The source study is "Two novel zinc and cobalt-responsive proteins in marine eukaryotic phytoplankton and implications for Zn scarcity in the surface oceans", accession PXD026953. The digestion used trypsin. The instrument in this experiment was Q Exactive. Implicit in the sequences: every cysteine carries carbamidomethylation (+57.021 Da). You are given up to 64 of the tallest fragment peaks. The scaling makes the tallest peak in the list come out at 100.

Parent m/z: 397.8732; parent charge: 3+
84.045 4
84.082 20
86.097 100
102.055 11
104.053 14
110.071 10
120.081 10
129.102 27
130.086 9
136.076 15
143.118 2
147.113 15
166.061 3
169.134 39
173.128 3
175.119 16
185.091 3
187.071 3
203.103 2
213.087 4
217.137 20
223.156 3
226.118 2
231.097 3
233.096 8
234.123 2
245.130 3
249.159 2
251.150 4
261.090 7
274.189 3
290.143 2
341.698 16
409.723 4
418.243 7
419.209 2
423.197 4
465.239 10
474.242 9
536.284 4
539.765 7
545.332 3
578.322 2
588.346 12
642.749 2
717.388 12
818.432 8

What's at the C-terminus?
The residue is arginine (R).

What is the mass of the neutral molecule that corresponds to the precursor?
By the relation M = (m/z − 1.00728) × 3, M is 1190.598 Da.

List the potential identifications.
LMETEGLKDR, 0.99

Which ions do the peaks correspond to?
84.045: Imm-E-H2O, 84.082: Imm-K-NH3, 86.097: Imm-L/I, 102.055: Imm-E, 104.053: Imm-M, 175.119: y1+, 187.071: int. EG, 203.103: int. ET-CO, 213.087: int. ET-H2O, 217.137: a2+, 231.097: int. ET, 233.096: int. ME-CO, 245.130: b2+, 261.090: int. ME, 290.143: y2+, 409.723: y7++, 418.243: y3+, 465.239: y8-H2O++, 474.242: y8++, 539.765: y9++, 588.346: y5+, 717.388: y6+, 818.432: y7+

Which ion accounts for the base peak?
The peak at m/z 86.097 is assigned to Imm-L/I, which represents the immonium ion of leucine or isoleucine.

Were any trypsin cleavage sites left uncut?
1, namely after K8.